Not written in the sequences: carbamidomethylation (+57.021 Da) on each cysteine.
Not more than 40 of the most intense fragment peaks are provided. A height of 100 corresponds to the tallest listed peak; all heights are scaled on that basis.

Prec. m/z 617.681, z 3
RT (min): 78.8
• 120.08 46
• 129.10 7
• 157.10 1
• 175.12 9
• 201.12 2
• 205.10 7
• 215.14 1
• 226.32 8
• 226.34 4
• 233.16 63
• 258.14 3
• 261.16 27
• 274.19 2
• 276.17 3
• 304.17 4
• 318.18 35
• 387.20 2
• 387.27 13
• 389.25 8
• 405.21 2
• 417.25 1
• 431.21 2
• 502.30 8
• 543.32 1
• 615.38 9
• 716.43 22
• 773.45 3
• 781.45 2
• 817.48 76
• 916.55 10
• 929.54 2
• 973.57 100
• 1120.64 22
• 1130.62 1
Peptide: ITRLEM(+15.99)LEIIEAIYK
Match probability: 50%
Could also be: RMLLGRHNLEQDLVR picked at isotope +1 - 20%; anything else - 30%
Observed mass: 1850.021 Da
Peak identities (top candidate): y1-H2O+ = 129.10; b2+ = 215.14

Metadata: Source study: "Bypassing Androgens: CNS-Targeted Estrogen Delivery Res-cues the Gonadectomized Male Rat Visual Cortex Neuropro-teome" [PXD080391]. The biological source of the sample is Rattus norvegicus. Sample conditions: strain: Brown Norway; material: visual cortex; treatment: orchiectomy. The protease here was trypsin. Spectrometer: Orbitrap Exploris 480.